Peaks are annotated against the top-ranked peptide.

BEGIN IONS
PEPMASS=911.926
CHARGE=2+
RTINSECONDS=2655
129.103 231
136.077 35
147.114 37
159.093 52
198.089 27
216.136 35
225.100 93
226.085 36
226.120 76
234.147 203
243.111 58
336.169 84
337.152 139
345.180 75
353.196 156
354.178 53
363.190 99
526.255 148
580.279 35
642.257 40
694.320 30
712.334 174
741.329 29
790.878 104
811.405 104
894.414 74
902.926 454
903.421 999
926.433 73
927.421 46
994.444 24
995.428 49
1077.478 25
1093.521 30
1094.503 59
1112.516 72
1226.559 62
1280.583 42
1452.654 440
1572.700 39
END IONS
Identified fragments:
147.114: y1+
234.147: y2+
363.190: y3+
526.255: y4+
712.334: y5+
811.405: y6+
926.433: y7+
1112.516: y8+
1226.559: y9+
1452.654: y11+
790.878: y12++
243.111: b2+
129.103: y1-H2O+
216.136: y2-H2O+
345.180: y3-H2O+
225.100: b2-H2O+
226.085: b2-NH3+
353.196: b3-H2O+
354.178: b3-NH3+
580.279: b5-NH3+
694.320: b6-NH3+
994.444: b8-H2O+
995.428: b8-NH3+
1093.521: b9-H2O+
1094.503: b9-NH3+
1280.583: b10-NH3+
1572.700: b12-NH3+
902.926: p-H2O++
903.421: p-NH3++
642.257: internal-PENWD
741.329: internal-PENWDV
136.077: imm. Y
159.093: imm. W
Call: QNKPENWDVWYESK
Probability: 99%
Alternative assignments: none close
Mods: none; Calculated monoisotopic mass: 1821.8322 Da; Matched intensity: 90%; Observed mass: 1821.837 Da; Residues the ladder does not order: Q1-N2, P4-E5

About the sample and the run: The sample is from Homo sapiens. Proteins were proteolysed with trypsin. The technique used to fragment the peptides was HCD.